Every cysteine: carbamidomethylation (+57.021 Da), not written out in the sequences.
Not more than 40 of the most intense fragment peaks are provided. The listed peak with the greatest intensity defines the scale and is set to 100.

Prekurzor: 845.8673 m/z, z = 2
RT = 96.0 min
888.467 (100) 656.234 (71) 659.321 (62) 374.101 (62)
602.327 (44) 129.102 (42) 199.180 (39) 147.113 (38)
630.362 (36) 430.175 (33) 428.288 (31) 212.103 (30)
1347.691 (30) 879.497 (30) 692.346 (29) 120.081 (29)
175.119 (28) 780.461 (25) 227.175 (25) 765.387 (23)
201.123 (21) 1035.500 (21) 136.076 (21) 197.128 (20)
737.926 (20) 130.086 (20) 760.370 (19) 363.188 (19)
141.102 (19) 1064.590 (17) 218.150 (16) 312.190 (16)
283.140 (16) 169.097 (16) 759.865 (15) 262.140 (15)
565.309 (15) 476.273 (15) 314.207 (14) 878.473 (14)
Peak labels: 147.113 (y1), 262.140 (y2), 363.188 (y3), 476.273 (y4), 692.346 (y6), 888.467 (y8), 1035.500 (y9), 659.321 (y12++), 374.101 (b3), 656.234 (b6), 129.102 (y1-H2O), 130.086 (y1-NH3), 283.140 (int(PNA)), 430.175 (int(M[Oxidation]PNA))
Likeliest peptide: [Gln->pyro-Glu]-QDM[Oxidation]PNAM[Oxidation]PVSELTDK
Conf.: confident
Also possible: none found
Modifications: cyclisation to pyroglutamate on the N-terminus, oxidation on M3 and oxidation on M7 | Molecular formula: C69H111N17O28S2 | Calculated monoisotopic mass: 1689.7226 Da | Bond coverage: 8 of 14 | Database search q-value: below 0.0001 | Taxon: Homo sapiens

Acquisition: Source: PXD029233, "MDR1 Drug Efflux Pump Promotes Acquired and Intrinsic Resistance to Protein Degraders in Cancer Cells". Taxon: Homo sapiens. Sample details: strain: SUM159; material: cancer cells; resistance: MZ1-resistant; extract: total proteome. Cleavage enzyme: trypsin. Dissociation method: HCD.